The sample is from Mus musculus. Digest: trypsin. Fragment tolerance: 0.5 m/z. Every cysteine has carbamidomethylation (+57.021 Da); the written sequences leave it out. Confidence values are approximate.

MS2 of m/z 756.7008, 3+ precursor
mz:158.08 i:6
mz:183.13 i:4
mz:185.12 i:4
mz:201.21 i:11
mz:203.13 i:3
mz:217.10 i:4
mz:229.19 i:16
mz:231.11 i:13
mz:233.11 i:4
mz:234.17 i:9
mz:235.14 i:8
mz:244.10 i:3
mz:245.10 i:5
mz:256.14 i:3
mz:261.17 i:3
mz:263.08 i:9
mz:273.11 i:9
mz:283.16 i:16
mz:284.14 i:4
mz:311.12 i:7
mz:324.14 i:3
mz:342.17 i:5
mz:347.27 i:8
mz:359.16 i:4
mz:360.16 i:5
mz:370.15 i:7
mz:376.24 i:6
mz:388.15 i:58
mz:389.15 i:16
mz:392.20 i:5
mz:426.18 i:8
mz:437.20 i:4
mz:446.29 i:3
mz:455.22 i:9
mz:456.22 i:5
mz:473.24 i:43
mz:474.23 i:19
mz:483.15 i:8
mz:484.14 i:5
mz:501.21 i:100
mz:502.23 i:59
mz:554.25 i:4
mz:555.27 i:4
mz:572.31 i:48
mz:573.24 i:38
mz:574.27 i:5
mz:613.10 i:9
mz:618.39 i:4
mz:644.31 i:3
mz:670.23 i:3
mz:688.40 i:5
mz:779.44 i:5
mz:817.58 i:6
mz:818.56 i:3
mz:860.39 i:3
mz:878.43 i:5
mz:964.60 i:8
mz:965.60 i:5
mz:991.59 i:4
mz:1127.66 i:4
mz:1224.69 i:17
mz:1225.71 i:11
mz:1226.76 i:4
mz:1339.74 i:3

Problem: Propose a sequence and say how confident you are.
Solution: IDFYFDENPYFENKVLSK
Posterior probability: 99%

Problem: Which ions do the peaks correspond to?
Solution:
| m/z | ion |
|---|---|
| 1224.69 | y10 |
| 229.19 | b2 |
| 1225.71 | y10 iso1 |
| 201.21 | a2 |
| 234.17 | y2 |
| 613.10 | y10(2+) |
| 347.27 | y3 |
| 964.60 | y8 |
| 817.58 | y7 |
| 376.24 | b3 |
| 688.40 | y6 |
| 965.60 | y8 iso1 |
| 1127.66 | y9 |
| 818.56 | y7 iso1 |
| 446.29 | y4 |

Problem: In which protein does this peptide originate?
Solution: Protein SET (Set, Q9EQU5), residues 136 to 153 (other genes whose proteins hold it: 1).

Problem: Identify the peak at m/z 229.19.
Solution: m/z: 229.19 | Ion: b2 | Description: the first 2 residues (ID), charge 1+

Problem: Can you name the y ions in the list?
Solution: y2, y3, y4, y6, y7, y8, y9 and y10.